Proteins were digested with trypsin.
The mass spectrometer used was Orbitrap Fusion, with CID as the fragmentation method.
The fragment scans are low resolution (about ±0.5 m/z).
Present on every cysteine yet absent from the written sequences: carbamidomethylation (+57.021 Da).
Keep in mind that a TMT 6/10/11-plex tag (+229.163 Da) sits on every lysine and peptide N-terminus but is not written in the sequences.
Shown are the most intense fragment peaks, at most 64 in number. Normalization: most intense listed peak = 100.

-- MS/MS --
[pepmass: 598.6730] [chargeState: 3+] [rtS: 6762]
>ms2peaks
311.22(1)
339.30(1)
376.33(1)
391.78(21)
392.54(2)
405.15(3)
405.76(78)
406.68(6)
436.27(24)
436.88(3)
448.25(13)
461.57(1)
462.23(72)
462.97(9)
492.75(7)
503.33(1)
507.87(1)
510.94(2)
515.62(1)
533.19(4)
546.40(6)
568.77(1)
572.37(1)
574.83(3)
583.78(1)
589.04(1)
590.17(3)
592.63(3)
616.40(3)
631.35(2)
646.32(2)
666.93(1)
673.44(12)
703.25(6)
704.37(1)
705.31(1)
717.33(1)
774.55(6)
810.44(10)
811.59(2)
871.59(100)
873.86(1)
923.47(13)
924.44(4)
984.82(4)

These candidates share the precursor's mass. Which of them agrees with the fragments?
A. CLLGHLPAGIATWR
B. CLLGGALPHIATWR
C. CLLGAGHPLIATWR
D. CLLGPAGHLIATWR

The answer is A, CLLGHLPAGIATWR.

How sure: 99%
Fragment ions: y3 (462.23), y4 (533.19), y7 (774.55), y8 (871.59), y8++ (436.27), y9 (984.82), y9++ (492.75), y11++ (590.17), b3 (616.40), b4 (673.44), b5++ (405.76), b6 (923.47), b8++ (546.40), b9++ (574.83), b10++ (631.35), b5 or b13++ (810.44), b6 iso1 (924.44)